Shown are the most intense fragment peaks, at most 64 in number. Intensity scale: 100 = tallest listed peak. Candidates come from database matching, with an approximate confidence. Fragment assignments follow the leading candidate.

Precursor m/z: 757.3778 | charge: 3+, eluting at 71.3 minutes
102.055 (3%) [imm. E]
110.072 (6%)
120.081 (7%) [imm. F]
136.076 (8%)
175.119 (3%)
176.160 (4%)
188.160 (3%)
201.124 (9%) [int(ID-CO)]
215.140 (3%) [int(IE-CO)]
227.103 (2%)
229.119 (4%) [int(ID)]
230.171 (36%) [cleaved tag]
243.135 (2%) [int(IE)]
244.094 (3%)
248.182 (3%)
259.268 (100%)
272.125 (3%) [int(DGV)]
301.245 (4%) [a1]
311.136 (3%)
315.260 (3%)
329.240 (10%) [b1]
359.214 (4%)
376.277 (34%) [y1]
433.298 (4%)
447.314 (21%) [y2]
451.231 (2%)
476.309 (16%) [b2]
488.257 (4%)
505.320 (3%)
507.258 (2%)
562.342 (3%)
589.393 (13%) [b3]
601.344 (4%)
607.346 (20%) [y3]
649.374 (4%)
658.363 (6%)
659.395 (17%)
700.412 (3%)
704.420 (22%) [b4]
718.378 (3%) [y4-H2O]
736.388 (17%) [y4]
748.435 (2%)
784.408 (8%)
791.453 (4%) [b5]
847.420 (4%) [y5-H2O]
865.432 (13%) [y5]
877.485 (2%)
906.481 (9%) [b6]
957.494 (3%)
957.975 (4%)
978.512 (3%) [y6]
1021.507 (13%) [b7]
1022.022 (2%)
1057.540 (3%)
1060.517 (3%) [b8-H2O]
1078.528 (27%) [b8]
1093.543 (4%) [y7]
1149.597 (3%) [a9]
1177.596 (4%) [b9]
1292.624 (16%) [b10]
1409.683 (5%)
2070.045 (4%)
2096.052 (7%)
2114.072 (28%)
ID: (tmt)-VFIDSDDGVDIEEC(cam)AK(tmt)
Estimated confidence: secure, 99%
Could also be: none in contention
Formula: C92[13C]8H158N20[15N]2O35S
Calculated mass: 2269.1190 Da
Precursor mass error: -3.3 ppm
Matched intensity: 56%
Backbone bonds with an ion: 15 of 15
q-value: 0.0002
Stretches of unproven order: none

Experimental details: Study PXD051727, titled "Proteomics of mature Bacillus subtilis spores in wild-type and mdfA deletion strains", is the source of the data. The sample was taken from Bacillus subtilis PY79. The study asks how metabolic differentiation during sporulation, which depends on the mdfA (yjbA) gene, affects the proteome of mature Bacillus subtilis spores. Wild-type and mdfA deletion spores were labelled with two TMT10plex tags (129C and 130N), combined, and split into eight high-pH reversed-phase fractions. Conditions of this sample: strain: PY79; material: mature spores; extract: high pH reversed-phase peptide fraction; fraction: 1. For digestion, trypsin was used. Mass spectrometer used: Orbitrap Fusion.